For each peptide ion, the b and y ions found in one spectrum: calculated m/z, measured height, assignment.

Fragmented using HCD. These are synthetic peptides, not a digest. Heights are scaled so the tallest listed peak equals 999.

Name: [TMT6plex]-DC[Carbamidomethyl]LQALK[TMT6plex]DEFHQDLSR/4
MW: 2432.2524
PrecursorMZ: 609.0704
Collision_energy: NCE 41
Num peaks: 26
175.119 270 y1
262.151 100 y2
309.664 70 y5^2
345.197 170 b1
375.235 529 y3
378.193 260 y6^2
451.728 40 y7^2
490.262 360 y4
505.228 779 b2
605.990 10 y13^3
618.321 999 y5
644.378 120 b7^2
687.016 30 b13^3
701.892 619 b8^2
746.370 290 b4
755.379 280 y6
766.413 539 b9^2
808.933 60 y11^2
817.408 280 b5
839.947 140 b10^2
844.452 120 y12^2
902.448 110 y7
908.477 40 b11^2
930.492 90 b6
1031.490 70 y8
1146.517 60 y9

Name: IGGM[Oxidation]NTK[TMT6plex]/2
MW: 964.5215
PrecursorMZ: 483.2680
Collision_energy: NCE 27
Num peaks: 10
171.113 90 b2
228.134 210 b3
369.704 250 y4^2
375.170 280 b4
376.276 999 y1
398.215 220 y5^2
426.726 320 y6^2
477.323 599 y2
591.366 959 y3
852.445 330 y6

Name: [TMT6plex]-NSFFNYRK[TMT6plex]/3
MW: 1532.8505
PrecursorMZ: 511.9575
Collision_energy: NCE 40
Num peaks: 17
266.692 30 y2^2
344.213 160 b1
348.224 50 y3^2
376.276 999 y1
431.245 519 b2
478.779 40 y5^2
552.314 40 y6^2
578.314 629 b3
579.798 40 b7^2
595.830 90 y7^2
725.382 230 b4
809.483 30 y4
839.425 230 b5
956.552 20 y5
1002.488 90 b6
1103.620 30 y6
1190.652 30 y7